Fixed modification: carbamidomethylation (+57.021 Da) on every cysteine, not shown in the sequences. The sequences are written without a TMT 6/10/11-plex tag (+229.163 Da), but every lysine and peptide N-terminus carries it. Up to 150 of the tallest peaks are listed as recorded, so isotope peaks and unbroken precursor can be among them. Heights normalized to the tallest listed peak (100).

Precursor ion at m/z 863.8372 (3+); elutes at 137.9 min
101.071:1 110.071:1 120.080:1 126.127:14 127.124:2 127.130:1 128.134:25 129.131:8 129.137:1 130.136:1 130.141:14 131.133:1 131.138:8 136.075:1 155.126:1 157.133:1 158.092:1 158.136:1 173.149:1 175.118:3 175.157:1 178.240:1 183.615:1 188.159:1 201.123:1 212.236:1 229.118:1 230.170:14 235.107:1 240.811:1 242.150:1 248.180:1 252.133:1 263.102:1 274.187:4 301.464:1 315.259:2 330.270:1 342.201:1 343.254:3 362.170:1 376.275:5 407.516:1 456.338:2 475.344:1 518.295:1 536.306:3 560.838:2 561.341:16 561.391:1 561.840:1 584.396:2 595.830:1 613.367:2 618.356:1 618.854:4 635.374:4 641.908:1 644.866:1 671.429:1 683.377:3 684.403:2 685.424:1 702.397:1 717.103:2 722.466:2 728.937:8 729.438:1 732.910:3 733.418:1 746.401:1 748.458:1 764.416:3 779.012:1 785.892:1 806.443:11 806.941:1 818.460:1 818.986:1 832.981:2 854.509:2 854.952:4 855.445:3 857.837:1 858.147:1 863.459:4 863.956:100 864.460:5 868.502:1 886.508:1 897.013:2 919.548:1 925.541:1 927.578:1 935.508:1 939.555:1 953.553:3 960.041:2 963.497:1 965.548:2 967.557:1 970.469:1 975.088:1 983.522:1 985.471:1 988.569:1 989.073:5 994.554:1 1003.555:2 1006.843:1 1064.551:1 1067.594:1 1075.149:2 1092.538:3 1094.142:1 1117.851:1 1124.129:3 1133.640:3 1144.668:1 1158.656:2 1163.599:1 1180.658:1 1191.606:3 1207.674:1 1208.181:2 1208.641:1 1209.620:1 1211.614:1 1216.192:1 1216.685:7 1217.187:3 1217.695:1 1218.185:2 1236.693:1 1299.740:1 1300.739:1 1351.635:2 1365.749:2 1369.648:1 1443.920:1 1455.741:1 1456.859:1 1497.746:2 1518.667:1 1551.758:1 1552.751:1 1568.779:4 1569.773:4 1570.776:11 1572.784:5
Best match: ILQSFTVDSSKAGLAPLEVR
Confidence: high
Close rivals: -
Mods: only the fixed ones; Monoisotopic mass: 2588.4943 Da; Error: -1.8 ppm; Explained intensity: 36%; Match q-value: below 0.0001; Protein's organism: Felis catus; Neutral mass: 2588.490 Da; Order not shown by the fragments: V7-D8, P16-L17
Marked peaks: [(128.134, "reporter ion"), (230.170, "tag ion"), (130.141, "reporter ion"), (126.127, "reporter ion"), (131.138, "reporter ion"), (728.937, "y12^2+"), (129.131, "reporter ion"), (989.073, "b15^2+"), (274.187, "y2"), (1133.640, "b8"), (343.254, "b1"), (1124.129, "y19^2+"), (175.118, "y1"), (953.553, "b14^2+"), (456.338, "b2"), (1158.656, "b18^2+"), (315.259, "a1"), (584.396, "b3"), (897.013, "b13^2+"), (854.509, "y8"), (613.367, "y5"), (684.403, "y6"), (127.124, "reporter ion"), (1003.555, "y17^2+"), (960.041, "y16^2+"), (832.981, "b11^2+"), (925.541, "y9"), (120.080, "Imm-F"), (857.837, "precursor-18^3+"), (1456.859, "y12"), (886.508, "y15^2+"), (671.429, "b4"), (729.438, "y12^2+ isotope"), (1067.594, "y18^2+"), (129.137, "reporter ion"), (868.502, "b12^2+"), (1094.142, "b17^2+"), (127.130, "reporter ion"), (685.424, "y11^2+"), (130.136, "reporter ion"), (919.548, "b6"), (641.908, "y10^2+"), (342.201, "internal-LEV"), (158.092, "y1-17"), (994.554, "y17-18^2+"), (101.071, "Imm-Q"), (131.133, "reporter ion"), (242.150, "internal-AGL")]

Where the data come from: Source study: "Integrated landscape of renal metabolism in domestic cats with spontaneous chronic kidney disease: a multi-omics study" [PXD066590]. Organism(s): Felis catus. Conditions of this sample: material: kidney medulla. The proteins had been digested by trypsin. Instrument | Orbitrap Fusion Lumos.